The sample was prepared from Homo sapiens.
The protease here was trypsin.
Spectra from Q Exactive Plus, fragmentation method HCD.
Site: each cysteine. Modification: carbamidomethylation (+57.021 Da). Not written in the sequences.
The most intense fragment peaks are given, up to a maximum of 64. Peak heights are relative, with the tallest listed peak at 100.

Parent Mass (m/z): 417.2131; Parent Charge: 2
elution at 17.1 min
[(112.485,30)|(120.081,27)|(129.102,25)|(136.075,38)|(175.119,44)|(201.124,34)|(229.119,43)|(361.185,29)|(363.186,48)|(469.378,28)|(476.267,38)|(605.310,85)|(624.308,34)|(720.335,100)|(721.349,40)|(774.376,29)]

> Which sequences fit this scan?
LDELMGR (prob. 0.99)

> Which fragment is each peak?
y_1: 175.119
a_2: 201.124
b_2: 229.119
y_3: 363.186
y_4: 476.267
y_5: 605.310
y_6: 720.335

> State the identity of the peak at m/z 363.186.
You are looking at y_3 at m/z 363.186, which corresponds to the last 3 residues (MGR), charge 1+.

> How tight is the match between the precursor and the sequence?
m/z (calc) = 417.2129; error = +0.4 ppm.

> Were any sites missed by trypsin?
No.

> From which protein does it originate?
Guanylate cyclase soluble subunit alpha-2 (GUCY1A2, P33402), residues 430 to 436 (not unique: other genes encoding it, 1).